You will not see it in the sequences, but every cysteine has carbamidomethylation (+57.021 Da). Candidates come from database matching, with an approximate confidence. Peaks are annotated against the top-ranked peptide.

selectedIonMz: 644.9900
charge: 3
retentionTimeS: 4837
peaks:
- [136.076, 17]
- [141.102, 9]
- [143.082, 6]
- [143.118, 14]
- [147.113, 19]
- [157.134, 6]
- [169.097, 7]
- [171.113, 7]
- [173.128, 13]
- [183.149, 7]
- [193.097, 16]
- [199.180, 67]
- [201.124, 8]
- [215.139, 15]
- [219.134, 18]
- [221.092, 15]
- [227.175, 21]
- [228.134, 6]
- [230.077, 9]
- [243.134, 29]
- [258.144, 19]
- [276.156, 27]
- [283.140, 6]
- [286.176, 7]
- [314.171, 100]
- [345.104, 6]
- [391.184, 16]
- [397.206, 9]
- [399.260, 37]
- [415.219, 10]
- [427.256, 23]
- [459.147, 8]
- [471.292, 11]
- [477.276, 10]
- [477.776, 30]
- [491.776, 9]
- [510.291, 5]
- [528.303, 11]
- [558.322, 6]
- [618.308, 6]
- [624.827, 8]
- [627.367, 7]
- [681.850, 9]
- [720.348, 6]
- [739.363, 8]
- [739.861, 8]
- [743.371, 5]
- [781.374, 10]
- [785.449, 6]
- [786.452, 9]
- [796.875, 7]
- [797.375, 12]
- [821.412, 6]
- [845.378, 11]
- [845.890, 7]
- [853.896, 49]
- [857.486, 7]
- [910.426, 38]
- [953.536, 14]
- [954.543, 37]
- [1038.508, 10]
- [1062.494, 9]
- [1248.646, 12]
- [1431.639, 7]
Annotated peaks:
147.113 y1 +K
276.156 y2 +E
391.184 y3 +D
618.308 y5 +NI
781.374 y6 +Y
1038.508 y8 +KE
1248.646 y10 +PL
624.827 y10 2+
681.850 y11 2+ +N
739.363 y12 2+ +D
796.875 y13 2+ +D
853.896 y14 2+ +N
227.175 b2 +IL
258.144 y2-H2O
845.378 y14-NH3 2+
199.180 a2
345.104 int NDD
459.147 int NDDN
136.076 imm(Y)
739.861 y12 2+ isotope
797.375 y13 2+ isotope
Putative IDs:
1) ILNDDNPLKEYNIDEK, probability 0.99
Modified residues: none
Molecular formula: C84H133N21O31
Calculated monoisotopic mass: 1931.9476 Da
Mass error: +0.3 ppm
Share of listed intensity explained: 36%
Bonds covered: 11 of 15
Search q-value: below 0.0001
From protein: UV excision repair protein RAD23 (NEMVEDRAFT_v1g246958, A7SRL4)
Position in protein: 52-67
Measured neutral mass: 1931.948 Da
Residues the ladder does not order: P7-L8, K9-E10, N12-I13

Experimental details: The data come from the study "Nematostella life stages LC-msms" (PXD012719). Sampled organism(s): Nematostella vectensis. enzyme=trypsin. Instrument and fragmentation method: Q Exactive, HCD.